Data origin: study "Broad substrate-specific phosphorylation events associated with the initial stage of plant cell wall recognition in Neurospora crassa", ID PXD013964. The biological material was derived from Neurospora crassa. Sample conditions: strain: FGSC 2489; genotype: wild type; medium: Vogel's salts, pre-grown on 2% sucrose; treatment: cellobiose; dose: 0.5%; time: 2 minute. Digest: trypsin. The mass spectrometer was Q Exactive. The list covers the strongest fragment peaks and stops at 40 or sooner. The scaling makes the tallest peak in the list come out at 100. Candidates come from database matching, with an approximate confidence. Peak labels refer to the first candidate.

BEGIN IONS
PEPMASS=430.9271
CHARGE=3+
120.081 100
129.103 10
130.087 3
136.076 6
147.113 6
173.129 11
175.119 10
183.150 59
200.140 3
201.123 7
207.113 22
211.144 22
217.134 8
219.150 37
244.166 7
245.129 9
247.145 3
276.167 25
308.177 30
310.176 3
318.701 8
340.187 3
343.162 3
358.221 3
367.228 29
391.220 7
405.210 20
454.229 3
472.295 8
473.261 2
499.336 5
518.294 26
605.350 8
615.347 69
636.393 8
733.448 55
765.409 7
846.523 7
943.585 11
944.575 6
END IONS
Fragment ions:
* 147.113 = y1
* 244.166 = y2
* 499.336 = y4
* 636.393 = y5
* 318.701 = y5^2+
* 733.448 = y6
* 367.228 = y6^2+
* 943.585 = y8
* 472.295 = y8^2+
* 201.123 = b2
* 129.103 = y1-18
* 130.087 = y1-17
* 173.129 = a2
* 391.220 = PHR internal
* 120.081 = Imm-F
Ranking: {"LSFPLPHRVPK": "firm"}
PTMs: none
Formula: C62H99N17O13
Calculated mass: 1289.7608 Da
Precursor mass error: -1.0 ppm
Share of listed intensity explained: 41%
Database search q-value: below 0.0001
Organism: Neurospora crassa
Precursor neutral mass: 1289.759 Da
Residues the ladder does not order: L1-S2, P4-L5, R8-V9